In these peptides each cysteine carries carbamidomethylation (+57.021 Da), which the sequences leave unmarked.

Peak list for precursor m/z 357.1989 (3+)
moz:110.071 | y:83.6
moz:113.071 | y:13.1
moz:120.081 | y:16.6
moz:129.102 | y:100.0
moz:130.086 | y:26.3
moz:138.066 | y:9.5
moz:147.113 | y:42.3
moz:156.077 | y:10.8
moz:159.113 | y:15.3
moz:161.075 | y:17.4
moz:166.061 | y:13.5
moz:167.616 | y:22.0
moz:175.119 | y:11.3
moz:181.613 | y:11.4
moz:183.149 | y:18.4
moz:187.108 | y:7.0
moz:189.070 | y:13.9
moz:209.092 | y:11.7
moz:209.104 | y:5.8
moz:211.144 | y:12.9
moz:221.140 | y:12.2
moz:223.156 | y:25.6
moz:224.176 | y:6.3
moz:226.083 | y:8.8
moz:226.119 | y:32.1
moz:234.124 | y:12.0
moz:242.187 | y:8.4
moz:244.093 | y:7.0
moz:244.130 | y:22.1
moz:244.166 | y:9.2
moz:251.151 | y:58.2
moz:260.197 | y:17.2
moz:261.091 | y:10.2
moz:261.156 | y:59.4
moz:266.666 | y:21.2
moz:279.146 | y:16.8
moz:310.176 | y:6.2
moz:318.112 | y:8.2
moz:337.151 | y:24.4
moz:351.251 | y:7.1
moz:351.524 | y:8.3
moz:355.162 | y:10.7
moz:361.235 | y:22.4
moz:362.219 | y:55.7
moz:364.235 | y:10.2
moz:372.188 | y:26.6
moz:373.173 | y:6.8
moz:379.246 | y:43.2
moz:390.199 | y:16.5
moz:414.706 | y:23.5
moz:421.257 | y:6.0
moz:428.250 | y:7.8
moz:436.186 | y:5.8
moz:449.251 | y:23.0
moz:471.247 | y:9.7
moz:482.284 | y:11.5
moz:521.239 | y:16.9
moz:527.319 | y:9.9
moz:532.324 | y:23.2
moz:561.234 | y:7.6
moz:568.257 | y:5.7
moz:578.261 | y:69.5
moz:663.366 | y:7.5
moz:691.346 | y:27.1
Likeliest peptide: KLHIGMENK
Probability correct: 0.99
Chemical formula: C46H80N14O13S; Intensity explained: 71%; Protein: Unconventional myosin-Va (MYO5A, Q9Y4I1); Organism: Homo sapiens; Order not fixed by the main ion series: none
Fragment ions: y1 = 147.113; y2 = 261.156; y3 = 390.199; y4 = 521.239; y5 = 578.261; y6 = 691.346; y7++ = 414.706; y8++ = 471.247; b2 = 242.187; b3 = 379.246; y1-H2O = 129.102; y1-NH3 = 130.086; y2-NH3 = 244.130; y3-H2O = 372.188; y3-NH3 = 373.173; y5-NH3 = 561.234; b2-H2O = 224.176; b3-H2O = 361.235; b3-NH3 = 362.219; b3-NH3++ = 181.613; b5-NH3 = 532.324; b5-NH3++ = 266.666; b6-NH3 = 663.366; a3 = 351.251; p-NH3+++ = 351.524; internal GM-CO = 161.075; internal GM = 189.070; internal LH-CO = 223.156; internal EN-H2O = 226.083; internal EN = 244.093; internal LH = 251.151; internal ME = 261.091; internal GME = 318.112; internal LHI = 364.235; internal LHIG = 421.257; immonium H = 110.071

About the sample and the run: This one is from Homo sapiens. Recorded for this sample: clinical group: histologically normal; time: adult; material: frontal cortex; extract: basic reversed-phase peptide fractionation; method: basic reversed-phase fractionation, LTQ Orbitrap Elite; fraction: 04. Enzyme: trypsin. Fragmentation technique: HCD.